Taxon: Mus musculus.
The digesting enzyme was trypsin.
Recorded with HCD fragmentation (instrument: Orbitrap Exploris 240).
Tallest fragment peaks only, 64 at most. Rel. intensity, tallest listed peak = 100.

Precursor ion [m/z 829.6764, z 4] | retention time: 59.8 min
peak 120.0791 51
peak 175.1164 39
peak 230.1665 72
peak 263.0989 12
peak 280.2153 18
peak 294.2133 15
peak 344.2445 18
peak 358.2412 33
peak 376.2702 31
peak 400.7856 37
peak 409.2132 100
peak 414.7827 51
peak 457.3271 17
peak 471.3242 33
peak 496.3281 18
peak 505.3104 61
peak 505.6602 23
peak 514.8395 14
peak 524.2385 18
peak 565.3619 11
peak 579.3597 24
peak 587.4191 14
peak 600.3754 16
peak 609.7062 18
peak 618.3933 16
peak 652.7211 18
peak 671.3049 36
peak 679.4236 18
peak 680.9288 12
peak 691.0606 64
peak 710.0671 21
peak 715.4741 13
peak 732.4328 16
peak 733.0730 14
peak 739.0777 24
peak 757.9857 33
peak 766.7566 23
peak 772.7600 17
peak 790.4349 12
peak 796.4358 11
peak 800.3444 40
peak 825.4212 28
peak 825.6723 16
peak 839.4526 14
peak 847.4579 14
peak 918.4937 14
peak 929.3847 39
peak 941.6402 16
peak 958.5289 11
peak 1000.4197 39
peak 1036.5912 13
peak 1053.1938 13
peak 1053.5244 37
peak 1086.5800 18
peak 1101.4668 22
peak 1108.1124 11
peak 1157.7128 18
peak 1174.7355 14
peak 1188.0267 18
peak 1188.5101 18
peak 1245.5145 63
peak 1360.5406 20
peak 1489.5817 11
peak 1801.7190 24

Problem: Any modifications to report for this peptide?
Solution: Yes. Modification list: a TMT 6/10/11-plex tag on the N-terminus, a TMT 6/10/11-plex tag on K1 and a TMT 6/10/11-plex tag on K7.

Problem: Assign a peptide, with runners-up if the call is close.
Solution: [TMT6plex]-K[TMT6plex]QLISEK[TMT6plex]PSQEDGSTAEEFDSFR
Confidence: 0.99
Close rivals: nothing close

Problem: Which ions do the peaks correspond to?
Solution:
120.0791,imm. F
175.1164,y1
230.1665,cleaved tag
263.0989,FD internal
294.2133,b1 2+
358.2412,b2 2+
409.2132,y3
414.7827,b3 2+
471.3242,b4 2+
505.6602,b7 3+
514.8395,b5 2+
524.2385,y4
579.3597,b6 2+
587.4191,b1
609.7062,b10 3+
652.7211,b11 3+
671.3049,y5
691.0606,b12 3+
710.0671,b13 3+
715.4741,b2
739.0777,b14 3+
757.9857,b7 2+
772.7600,b15 3+
796.4358,b16 3+
800.3444,y6
825.4212,precursor-NH3 4+
825.6723,precursor-NH3 4+ isotope
839.4526,b17 3+
929.3847,y7
941.6402,b4
1000.4197,y8
1101.4668,y9
1108.1124,b14 2+
1157.7128,b6
1188.0267,y19 2+
1245.5145,y11
1360.5406,y12
1489.5817,y13
1801.7190,y16

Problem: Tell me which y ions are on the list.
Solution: y1, y3, y4, y5, y6, y7, y8, y9, y11, y12, y13, y16 and y19.